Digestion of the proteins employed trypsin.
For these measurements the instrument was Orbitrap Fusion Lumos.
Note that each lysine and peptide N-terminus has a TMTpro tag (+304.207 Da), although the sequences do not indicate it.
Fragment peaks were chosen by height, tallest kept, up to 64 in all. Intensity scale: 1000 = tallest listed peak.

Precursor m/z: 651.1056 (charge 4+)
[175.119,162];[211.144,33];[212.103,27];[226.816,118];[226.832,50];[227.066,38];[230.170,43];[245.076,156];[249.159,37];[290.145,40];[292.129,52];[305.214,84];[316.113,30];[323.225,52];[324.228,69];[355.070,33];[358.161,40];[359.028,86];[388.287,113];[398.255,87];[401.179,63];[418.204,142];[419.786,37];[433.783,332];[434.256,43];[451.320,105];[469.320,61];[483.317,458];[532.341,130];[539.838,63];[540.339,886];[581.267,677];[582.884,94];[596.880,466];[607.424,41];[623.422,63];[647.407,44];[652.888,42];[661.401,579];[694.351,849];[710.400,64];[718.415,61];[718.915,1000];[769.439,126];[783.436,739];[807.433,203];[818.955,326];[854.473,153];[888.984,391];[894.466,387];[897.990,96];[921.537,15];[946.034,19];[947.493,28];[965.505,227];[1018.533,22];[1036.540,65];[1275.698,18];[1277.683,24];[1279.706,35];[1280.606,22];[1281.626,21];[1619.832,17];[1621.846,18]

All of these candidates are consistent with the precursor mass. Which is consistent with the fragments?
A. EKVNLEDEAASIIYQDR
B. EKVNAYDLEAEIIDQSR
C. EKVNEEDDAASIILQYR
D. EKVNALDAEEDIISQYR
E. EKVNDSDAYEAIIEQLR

The answer is A, EKVNLEDEAASIIYQDR.

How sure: 99%
Peak annotations: 175.119 -> y1 | 290.145 -> y2 | 418.204 -> y3 | 581.267 -> y4 | 694.351 -> y5 | 807.433 -> y6 | 894.466 -> y7 | 965.505 -> y8 | 1036.540 -> y9 | 1280.606 -> y11 | 434.256 -> b1 | 433.783 -> b2^2 | 483.317 -> b3^2 | 540.339 -> b4^2 | 596.880 -> b5^2 | 661.401 -> b6^2 | 718.915 -> b7^2 | 783.436 -> b8^2 | 818.955 -> b9^2 | 854.473 -> b10^2 | 897.990 -> b11^2 | 401.179 -> y3-NH3 | 947.493 -> y8-H2O | 1018.533 -> y9-H2O | 652.888 -> b6-NH3^2 | 710.400 -> b7-NH3^2 | 888.984 -> b11-H2O^2 | 227.066 -> internal ED-H2O | 245.076 -> internal ED | 292.129 -> internal YQ | 316.113 -> internal DEA | 358.161 -> internal LED | 305.214 -> cleaved tag